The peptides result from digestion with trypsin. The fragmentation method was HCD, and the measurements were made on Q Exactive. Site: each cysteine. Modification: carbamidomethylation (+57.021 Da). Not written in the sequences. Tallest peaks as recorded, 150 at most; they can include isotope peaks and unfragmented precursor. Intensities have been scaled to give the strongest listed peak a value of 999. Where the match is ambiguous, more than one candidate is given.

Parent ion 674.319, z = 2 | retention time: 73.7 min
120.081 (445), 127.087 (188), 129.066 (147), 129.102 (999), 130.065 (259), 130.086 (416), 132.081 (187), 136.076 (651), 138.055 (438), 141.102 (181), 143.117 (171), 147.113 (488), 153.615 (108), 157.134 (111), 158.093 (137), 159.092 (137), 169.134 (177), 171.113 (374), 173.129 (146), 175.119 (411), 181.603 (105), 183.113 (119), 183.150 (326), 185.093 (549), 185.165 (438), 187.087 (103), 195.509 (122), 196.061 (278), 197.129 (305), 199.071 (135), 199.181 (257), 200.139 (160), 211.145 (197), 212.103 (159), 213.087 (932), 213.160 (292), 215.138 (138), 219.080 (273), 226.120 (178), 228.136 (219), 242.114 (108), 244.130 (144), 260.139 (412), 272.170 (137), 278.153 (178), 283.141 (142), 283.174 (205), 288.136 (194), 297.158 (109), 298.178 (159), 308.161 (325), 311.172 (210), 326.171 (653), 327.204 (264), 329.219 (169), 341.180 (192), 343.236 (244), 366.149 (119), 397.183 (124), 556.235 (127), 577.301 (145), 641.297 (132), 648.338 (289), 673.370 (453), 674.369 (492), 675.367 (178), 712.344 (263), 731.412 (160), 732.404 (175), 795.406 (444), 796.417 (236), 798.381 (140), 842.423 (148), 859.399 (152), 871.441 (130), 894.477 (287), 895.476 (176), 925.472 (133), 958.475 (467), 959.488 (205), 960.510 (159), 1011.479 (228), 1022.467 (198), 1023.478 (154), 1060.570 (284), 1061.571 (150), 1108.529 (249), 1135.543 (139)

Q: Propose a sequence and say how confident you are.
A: DPIYFATM(+15.99)M(+15.99)VK
Assignment confidence: 0.99

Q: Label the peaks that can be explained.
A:
ion	m/z
y1+	147.113
y5+	641.297
y6+	712.344
y7+	859.399
y8+	1022.467
y9+	1135.543
b2+	213.087
b3+	326.171
y1-H2O+	129.102
y1-NH3+	130.086
y3-CH4SO+	329.219
y5-CH4SO+	577.301
y6-CH4SO+	648.338
y7-CH4SO+	795.406
y8-CH4SO+	958.475
b3-H2O+	308.161
a2+	185.093
a3+	298.178
immonium F	120.081
immonium Y	136.076
y7-CH4SO+ isotope	796.417
y8+ isotope	1023.478

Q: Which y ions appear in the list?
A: y1, y5, y6, y7, y8 and y9.